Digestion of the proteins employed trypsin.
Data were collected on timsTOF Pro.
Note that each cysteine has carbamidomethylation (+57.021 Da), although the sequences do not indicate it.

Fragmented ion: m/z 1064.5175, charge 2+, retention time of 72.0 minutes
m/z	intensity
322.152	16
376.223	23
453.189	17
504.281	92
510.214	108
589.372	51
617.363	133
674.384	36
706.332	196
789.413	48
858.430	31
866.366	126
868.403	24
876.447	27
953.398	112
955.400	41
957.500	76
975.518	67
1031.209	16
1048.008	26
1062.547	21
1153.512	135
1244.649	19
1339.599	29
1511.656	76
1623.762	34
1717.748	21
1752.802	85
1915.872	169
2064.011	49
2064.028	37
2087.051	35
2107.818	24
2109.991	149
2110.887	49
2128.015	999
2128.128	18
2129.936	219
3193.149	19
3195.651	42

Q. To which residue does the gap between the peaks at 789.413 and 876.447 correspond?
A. They sit 87.034 apart, and that matches serine (S) (residue mass 87.032).

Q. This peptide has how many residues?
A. Peptide length = 19 residues.

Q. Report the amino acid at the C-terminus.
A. Arginine, symbol R.

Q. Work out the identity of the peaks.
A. 322.152 [y(2) +M(ox)R]; 453.189 [y(3) +M]; 510.214 [y(4) +G]; 706.332 [y(6) +PV]; 866.366 [y(7) +C]; 953.398 [y(8) +S]; 1153.512 [y(10) +SL]; 1339.599 [y(12) +SV]; 1511.656 [y(14) +GD]; 1752.802 [y(16) +QI]; 1915.872 [y(17) +Y]; 376.223 [b(3) +VIY]; 504.281 [b(4) +Q]; 617.363 [b(5) +I]; 674.384 [b(6) +G]; 789.413 [b(7) +D]; 876.447 [b(8) +S]; 975.518 [b(9) +V]; 1062.547 [b(10) +S]; 868.403 [y(16)-17^2+]; 858.430 [b(8)-18]; 957.500 [b(9)-18]; 1244.649 [b(12)-18]; 589.372 [a(5)]; 2128.015 [prec]

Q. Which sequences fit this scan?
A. VIYQIGDSVSLSCPVGMM(ox)R - fairly high; else VIYQIGDSVSLSCPVGM(ox)MR - very low
Positional isomers that this scan does not fully resolve.

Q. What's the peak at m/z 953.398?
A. The signal at m/z 953.398 corresponds to y(8), namely the last 8 residues (SCPVGMMR), charge 1+.

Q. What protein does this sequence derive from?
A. Complement component C7 (GSONMT00070499001, A0A060WHT8, Oncorhynchus mykiss), residues 636 to 654; number of other genes with the same peptide: 2.

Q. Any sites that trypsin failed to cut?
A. It has none.